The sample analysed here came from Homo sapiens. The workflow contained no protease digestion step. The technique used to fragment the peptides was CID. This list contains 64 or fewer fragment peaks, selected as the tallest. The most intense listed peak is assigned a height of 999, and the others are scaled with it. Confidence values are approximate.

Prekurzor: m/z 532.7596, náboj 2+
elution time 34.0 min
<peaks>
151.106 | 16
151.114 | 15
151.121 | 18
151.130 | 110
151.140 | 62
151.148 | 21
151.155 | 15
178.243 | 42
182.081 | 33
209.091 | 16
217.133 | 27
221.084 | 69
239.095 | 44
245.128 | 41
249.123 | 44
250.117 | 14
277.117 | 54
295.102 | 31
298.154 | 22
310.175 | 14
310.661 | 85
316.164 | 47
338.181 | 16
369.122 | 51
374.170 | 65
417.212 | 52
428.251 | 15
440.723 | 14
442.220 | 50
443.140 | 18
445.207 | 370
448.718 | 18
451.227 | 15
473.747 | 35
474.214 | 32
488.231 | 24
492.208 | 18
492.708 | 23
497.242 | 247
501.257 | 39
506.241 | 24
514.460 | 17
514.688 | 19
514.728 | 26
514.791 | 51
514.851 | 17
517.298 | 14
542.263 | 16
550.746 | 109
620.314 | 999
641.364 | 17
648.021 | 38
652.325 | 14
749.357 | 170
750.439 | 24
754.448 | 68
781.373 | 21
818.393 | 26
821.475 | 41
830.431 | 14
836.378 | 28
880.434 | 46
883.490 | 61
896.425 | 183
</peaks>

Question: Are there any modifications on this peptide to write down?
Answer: None to report.

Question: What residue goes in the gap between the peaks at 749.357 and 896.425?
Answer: Between the peaks lies a gap of 147.068, matching phenylalanine (F), for which the residue mass is 147.068.

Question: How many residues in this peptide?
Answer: Peptide length = 9 residues.

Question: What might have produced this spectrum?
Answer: APFEPGQRY
Conf.: near certain
Next best: -

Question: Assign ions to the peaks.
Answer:
y1+ 182.081
PF-CO internal 217.133
PF internal 245.128
FE-CO internal 249.123
FE internal 277.117
b3-H2O+ 298.154
y5++ 310.661
b3+ 316.164
y2+ 338.181
PFE internal 374.170
a4+ 417.212
b8++ 442.220
b4+ 445.207
y7++ 448.718
y8++ 497.242
b5+ 542.263
y5+ 620.314
y6+ 749.357
y7+ 896.425

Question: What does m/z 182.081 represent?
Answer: The annotation at m/z 182.081 is y1+, which stands for the last residue (Y), charge 1+.